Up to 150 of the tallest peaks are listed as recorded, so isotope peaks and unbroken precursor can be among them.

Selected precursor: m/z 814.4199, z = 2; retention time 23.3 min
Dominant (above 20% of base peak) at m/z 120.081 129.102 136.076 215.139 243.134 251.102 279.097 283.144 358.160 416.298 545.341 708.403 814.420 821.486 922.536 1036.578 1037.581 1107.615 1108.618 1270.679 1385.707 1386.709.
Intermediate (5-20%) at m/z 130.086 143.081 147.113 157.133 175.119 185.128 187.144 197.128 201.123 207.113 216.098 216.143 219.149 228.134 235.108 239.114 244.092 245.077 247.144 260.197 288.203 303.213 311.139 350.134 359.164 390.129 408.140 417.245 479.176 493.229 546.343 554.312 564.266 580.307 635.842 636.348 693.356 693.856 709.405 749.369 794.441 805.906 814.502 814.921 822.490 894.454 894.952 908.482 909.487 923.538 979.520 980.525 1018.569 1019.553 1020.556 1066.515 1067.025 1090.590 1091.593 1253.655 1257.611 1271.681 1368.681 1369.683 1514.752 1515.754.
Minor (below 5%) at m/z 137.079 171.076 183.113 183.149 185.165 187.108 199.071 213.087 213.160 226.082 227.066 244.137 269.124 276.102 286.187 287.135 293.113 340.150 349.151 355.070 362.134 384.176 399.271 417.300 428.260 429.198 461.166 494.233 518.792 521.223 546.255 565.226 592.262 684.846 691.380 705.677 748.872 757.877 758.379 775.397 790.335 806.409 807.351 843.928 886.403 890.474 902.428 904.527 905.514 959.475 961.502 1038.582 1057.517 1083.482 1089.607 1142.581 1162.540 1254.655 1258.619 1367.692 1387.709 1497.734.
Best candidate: LEDYANTLYELRK
Confidence: confident, 99%
Mass error: -0.1 ppm; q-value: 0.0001; Neutral mass: 1626.825 Da; Stretches of unproven order: none
Fragment ions: 147.113 is y1, 303.213 is y2, 416.298 is y3, 545.341 is y4, 708.403 is y5, 821.486 is y6, 922.536 is y7, 1036.578 is y8, 518.792 is y8^2, 1107.615 is y9, 554.312 is y9^2, 1270.679 is y10, 635.842 is y10^2, 1385.707 is y11, 693.356 is y11^2, 1514.752 is y12, 757.877 is y12^2, 243.134 is b2, 358.160 is b3, 521.223 is b4, 592.262 is b5, 807.351 is b7, 129.102 is y1-H2O, 130.086 is y1-NH3, 286.187 is y2-NH3, 399.271 is y3-NH3, 691.380 is y5-NH3, 904.527 is y7-H2O, 905.514 is y7-NH3, 1018.569 is y8-H2O, 1019.553 is y8-NH3, 1089.607 is y9-H2O, 1090.590 is y9-NH3, 1253.655 is y10-NH3, 1367.692 is y11-H2O, 1368.681 is y11-NH3, 684.846 is y11-NH3^2, 1497.734 is y12-NH3, 748.872 is y12-H2O^2, 749.369 is y12-NH3^2, 340.150 is b3-H2O, 902.428 is b8-H2O, 215.139 is a2, 493.229 is a4, 564.266 is a5, 805.906 is parent-NH3^2, 814.420 is parent^2, 207.113 is internal YA-CO, 216.098 is internal NT, 227.066 is internal ED-H2O, 235.108 is internal YA, 245.077 is internal ED, 251.102 is internal DY-CO, 269.124 is internal ANT-H2O, 279.097 is internal DY, 287.135 is internal ANT, 293.113 is internal YE, 349.151 is internal YAN, 350.134 is internal DYA, 390.129 is internal EDY-H2O, 408.140 is internal EDY, 479.176 is internal EDYA, 136.076 is immonium Y, 137.079 is immonium Y iso1, 216.143 is a2 iso1, 244.137 is b2 iso1, 359.164 is b3 iso1, 417.300 is y3 iso1, 494.233 is a4 iso1, 546.343 is y4 iso1, 636.348 is y10^2 iso1, 693.856 is y11^2 iso1, 709.405 is y5 iso1, 758.379 is y12^2 iso1, 806.409 is parent-NH3^2 iso1, 814.921 is parent^2 iso1, 822.490 is y6 iso1, 923.538 is y7 iso1, 1020.556 is y8-NH3 iso1, 1037.581 is y8 iso1, 1038.582 is y8 iso2, 1091.593 is y9-NH3 iso1, 1108.618 is y9 iso1, 1254.655 is y10-NH3 iso1, 1271.681 is y10 iso1, 1369.683 is y11-NH3 iso1, 1386.709 is y11 iso1, 1387.709 is y11 iso2, 1515.754 is y12 iso1

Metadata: Proteolysis: trypsin. Measured on Q Exactive (HCD).